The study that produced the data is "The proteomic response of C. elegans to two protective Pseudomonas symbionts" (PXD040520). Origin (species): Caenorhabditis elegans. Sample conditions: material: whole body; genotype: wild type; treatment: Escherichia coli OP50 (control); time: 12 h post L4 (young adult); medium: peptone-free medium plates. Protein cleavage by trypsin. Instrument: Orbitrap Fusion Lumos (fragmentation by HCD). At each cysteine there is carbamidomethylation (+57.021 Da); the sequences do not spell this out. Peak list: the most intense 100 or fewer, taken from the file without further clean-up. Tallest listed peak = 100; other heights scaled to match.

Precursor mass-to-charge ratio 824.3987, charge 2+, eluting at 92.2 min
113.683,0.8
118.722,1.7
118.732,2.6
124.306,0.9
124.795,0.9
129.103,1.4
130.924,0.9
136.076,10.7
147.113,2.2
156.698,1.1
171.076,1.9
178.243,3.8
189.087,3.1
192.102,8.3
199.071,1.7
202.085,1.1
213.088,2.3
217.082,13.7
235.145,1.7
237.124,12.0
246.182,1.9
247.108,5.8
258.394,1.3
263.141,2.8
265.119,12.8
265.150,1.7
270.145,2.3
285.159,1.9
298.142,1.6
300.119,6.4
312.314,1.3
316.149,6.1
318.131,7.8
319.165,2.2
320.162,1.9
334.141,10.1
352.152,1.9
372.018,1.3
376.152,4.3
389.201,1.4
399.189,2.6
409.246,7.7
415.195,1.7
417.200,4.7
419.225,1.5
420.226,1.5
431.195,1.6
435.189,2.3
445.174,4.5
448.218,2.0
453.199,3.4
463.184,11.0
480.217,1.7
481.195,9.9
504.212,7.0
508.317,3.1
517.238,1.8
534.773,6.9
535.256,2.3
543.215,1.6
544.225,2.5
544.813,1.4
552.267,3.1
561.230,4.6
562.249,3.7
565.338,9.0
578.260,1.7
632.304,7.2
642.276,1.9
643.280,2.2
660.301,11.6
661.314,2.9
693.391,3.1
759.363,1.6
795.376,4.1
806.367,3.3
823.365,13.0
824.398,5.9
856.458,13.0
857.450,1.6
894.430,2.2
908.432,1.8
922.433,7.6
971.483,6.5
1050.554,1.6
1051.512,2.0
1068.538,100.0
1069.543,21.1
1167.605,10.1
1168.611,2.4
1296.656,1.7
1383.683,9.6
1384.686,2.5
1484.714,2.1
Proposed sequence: YTSEVPDYQGVYVK
Conf.: 0.99
Mods: none | Formula: C76H110N16O25 | Mass error: +0.0 ppm | Share of listed intensity explained: 77% | Cleavages seen: 13 of 13 | Taxon: Caenorhabditis elegans | Residues the ladder does not order: none
Fragment matches:
y9	1068.54
y9 isotope	1069.54
SE internal	217.08
y7	856.46
b2	265.12
a2	237.12
PDYQGV internal	660.30
b4-H2O	463.18
immonium Y	136.08
b3-H2O	334.14
y10	1167.61
b4	481.20
y12	1383.68
y5	565.34
TSE internal	318.13
y3	409.25
PDYQ internal	504.21
y9++	534.77
y8	971.48
TSE-H2O internal	300.12
SEV internal	316.15
parent++	824.40
b2-H2O	247.11
TSEV internal	417.20
PDYQG internal	561.23
PDY internal	376.15
b5-H2O	562.25
a4	453.20
y4	508.32
y6	693.39
TS internal	189.09
VY internal	263.14
y12 isotope	1384.69
y10 isotope	1168.61
PD internal	213.09
y1	147.11
y13	1484.71
YQGV internal	448.22
y9-NH3	1051.51
b3	352.15
GVY internal	320.16
y2	246.18
TS-H2O internal	171.08
QGV internal	285.16
y11	1296.66
SE-H2O internal	199.07
VY-CO internal	235.15
SEV-H2O internal	298.14
y1-H2O	129.10